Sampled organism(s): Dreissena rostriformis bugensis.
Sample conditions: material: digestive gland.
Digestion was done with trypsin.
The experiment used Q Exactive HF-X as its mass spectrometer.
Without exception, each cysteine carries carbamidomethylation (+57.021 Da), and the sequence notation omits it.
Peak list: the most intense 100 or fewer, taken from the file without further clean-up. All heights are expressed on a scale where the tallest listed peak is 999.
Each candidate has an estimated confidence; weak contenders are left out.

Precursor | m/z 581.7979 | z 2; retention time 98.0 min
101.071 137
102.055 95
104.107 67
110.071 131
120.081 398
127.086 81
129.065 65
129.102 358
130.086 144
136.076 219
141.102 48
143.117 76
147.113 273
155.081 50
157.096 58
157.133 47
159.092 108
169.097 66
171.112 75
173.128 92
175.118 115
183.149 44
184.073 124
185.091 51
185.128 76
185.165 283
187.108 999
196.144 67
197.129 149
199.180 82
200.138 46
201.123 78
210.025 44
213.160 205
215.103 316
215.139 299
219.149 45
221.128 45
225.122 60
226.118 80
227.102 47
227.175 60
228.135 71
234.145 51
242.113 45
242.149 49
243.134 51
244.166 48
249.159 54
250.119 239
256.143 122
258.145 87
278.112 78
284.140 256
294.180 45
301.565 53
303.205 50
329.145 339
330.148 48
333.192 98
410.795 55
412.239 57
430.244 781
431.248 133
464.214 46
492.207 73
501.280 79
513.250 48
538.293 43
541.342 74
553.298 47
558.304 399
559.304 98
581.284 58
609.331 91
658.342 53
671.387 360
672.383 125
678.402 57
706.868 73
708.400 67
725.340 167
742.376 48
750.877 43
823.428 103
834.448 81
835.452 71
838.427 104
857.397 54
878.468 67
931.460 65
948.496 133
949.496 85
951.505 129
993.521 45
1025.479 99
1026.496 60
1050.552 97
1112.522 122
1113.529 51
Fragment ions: y1 +K at 147.113, y2 +W at 333.192, y3 +P at 430.244, y4 +A at 501.280, y5 +G at 558.304, y6 +I at 671.387, y7 +Y at 834.448, y8 +N at 948.496, b2 +DV at 215.103, b3 +N at 329.145, b4 +Y at 492.207, y1-H2O at 129.102, y1-NH3 at 130.086, y8-NH3 at 931.460, a2 at 187.108, a4 at 464.214, internal GAP at 226.118, internal IGA at 242.149, imm(Y) at 136.076, imm(W) at 159.092, b3 isotope at 330.148, y3 isotope at 431.248, y5 isotope at 559.304, y7 isotope at 835.452, y8 isotope at 949.496
Possible sequences:
#1 DVNYIGAPWK	99%
Modifications: none; Molecular formula: C55H79N13O15; Calculated mass: 1161.5819 Da; Mass error: -0.5 ppm; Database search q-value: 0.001; Precursor neutral mass: 1161.581 Da; Termini: one end was not made by the enzyme